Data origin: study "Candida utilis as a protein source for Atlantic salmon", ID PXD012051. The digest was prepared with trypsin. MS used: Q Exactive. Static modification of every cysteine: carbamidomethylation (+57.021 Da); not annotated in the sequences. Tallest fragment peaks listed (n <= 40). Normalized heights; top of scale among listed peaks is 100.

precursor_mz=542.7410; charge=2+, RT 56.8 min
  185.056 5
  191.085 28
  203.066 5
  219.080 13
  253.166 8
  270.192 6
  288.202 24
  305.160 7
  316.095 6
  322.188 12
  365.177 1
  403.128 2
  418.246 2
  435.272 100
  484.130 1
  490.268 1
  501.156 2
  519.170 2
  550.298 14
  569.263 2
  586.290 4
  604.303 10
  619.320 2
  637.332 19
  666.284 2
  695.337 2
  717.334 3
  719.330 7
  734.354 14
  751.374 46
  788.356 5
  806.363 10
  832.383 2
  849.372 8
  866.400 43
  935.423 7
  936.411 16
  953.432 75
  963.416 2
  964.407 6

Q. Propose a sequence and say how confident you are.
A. M(+15.99)ANDSDFLR (confidence 85%); else M(+15.99)ADNSDFLR (confidence 15%)

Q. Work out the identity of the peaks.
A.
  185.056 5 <internal-DS-H2O>
  191.085 28 <a2>
  203.066 5 <internal-DS>
  219.080 13 <b2>
  253.166 8 <?>
  270.192 6 <y2-H2O>
  288.202 24 <y2>
  305.160 7 <?>
  316.095 6 <b3-NH3>
  322.188 12 <?>
  365.177 1 <?>
  403.128 2 <?>
  418.246 2 <y3-NH3>
  435.272 100 <y3>
  484.130 1 <?>
  490.268 1 <?>
  501.156 2 <?>
  519.170 2 <?>
  550.298 14 <y4>
  569.263 2 <?>
  586.290 4 <?>
  604.303 10 <?>
  619.320 2 <y5-H2O>
  637.332 19 <y5>
  666.284 2 <?>
  695.337 2 <?>
  717.334 3 <?>
  719.330 7 <?>
  734.354 14 <y6-H2O>
  751.374 46 <?>
  788.356 5 <?>
  806.363 10 <?>
  832.383 2 <?>
  849.372 8 <y7-NH3>
  866.400 43 <y7>
  935.423 7 <?>
  936.411 16 <?>
  953.432 75 <?>
  963.416 2 <?>
  964.407 6 <?>